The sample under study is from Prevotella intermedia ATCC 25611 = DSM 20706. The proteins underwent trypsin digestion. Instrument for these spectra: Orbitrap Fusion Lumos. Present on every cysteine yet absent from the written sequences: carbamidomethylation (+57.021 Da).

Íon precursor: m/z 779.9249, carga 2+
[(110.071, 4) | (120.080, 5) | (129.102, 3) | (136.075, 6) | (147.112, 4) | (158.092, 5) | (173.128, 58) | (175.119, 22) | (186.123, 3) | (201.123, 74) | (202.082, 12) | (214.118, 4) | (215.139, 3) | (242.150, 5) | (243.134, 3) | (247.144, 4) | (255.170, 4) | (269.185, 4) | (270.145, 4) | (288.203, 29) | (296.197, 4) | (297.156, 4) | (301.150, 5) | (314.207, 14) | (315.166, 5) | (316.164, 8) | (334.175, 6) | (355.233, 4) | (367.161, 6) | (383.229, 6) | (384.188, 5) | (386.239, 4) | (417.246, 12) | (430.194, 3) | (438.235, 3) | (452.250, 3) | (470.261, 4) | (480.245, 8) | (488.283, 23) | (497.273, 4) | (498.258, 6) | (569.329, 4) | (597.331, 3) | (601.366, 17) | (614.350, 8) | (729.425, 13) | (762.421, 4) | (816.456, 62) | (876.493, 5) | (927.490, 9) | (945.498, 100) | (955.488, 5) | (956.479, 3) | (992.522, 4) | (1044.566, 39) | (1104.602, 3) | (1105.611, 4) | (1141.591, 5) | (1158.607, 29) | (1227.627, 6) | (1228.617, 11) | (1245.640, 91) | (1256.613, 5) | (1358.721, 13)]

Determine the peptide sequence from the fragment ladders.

Neutral precursor mass: 1557.835 Da, from m/z 779.9249 at charge 2+.

y series, read from the C-terminus, beginning at water plus a proton (19.018):
y1 175.119: +156.101 = R
y2 288.203: +113.084 = L/I
y3 417.246: +129.043 = E
y4 488.283: +71.037 = A
y5 601.366: +113.083 = L/I
y6 729.425: +128.059 = Q
y7 816.456: +87.031 = S
y8 945.498: +129.042 = E
y9 1044.566: +99.068 = V
y10 1158.607: +114.041 = N
y11 1245.640: +87.033 = S
y12 1358.721: +113.081 = L/I
From the final y ion to the whole peptide (MH+): 200.12 = a gap that fits L/I + S, or T + V (order open)

b-ion ladder, read starting at the N-terminus, from a single proton (1.007):
b2 201.123: +200.116 = a gap that fits L/I + S, or T + V (order open)
b3 314.207: +113.084 = L/I
b(n) 614.350: +300.143 = an open gap

So far the sequence reads [200.116 Da]LSNVESQLAELR, with masses in place of the unread parts. Leu and Ile weigh the same, so both are written L.

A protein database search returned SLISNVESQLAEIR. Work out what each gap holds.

200.116 = SL (calculated 200.116)
Whole peptide: calculated 1557.836 Da, measured 1557.835.

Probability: 0.99
Peaks accounted for:
- y1, 175.119
- y2, 288.203
- y3, 417.246
- y4, 488.283
- y5, 601.366
- y6, 729.425
- y7, 816.456
- y8, 945.498
- y9, 1044.566
- y10, 1158.607
- y11, 1245.640
- y12, 1358.721
- b2, 201.123
- b3, 314.207
- b6, 614.350
- y1-NH3, 158.092
- y8-H2O, 927.490
- y10-NH3, 1141.591
- y11-H2O, 1227.627
- y11-NH3, 1228.617
- b3-H2O, 296.197
- b4-H2O, 383.229
- b5-H2O, 497.273
- b5-NH3, 498.258
- a2, 173.128
- internal NV-CO, 186.123
- internal SN, 202.082
- internal NV, 214.118
- internal EI-CO, 215.139
- internal QL, 242.150
- internal EI, 243.134
- internal ISN-H2O, 297.156
- internal SNV, 301.150
- internal ISN, 315.166
- internal SNVE, 430.194